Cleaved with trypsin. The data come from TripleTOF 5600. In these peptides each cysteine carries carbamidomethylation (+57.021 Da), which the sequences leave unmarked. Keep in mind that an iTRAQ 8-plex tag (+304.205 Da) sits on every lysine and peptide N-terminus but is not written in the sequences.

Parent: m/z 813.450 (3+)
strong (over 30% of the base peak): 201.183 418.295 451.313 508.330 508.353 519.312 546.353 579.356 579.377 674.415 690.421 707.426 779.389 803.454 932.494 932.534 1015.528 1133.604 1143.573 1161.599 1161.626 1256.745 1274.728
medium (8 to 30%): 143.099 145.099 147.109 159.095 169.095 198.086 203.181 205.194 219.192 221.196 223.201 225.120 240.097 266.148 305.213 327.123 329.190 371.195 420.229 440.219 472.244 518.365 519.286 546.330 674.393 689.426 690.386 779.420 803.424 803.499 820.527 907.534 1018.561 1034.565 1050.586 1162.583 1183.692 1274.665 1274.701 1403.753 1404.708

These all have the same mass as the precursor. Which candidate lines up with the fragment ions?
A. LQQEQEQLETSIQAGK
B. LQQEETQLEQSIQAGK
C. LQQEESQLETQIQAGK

Final answer: B, LQQEETQLEQSIQAGK.

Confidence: near certain
Assignments: 305.213: cleaved tag, 418.295: b1, 451.313: y1, 508.330: y2, 518.365: a2, 546.353: b2, 579.377: y3, 674.415: b3, 689.426: y4-H2O, 690.421: y4-NH3, 707.426: y4, 803.454: b4, 803.499: y5-NH3, 820.527: y5, 907.534: y6, 932.494: b5, 1015.528: b6-H2O, 1133.604: a7, 1143.573: b7-H2O, 1161.599: b7, 1274.701: b8, 1403.753: b9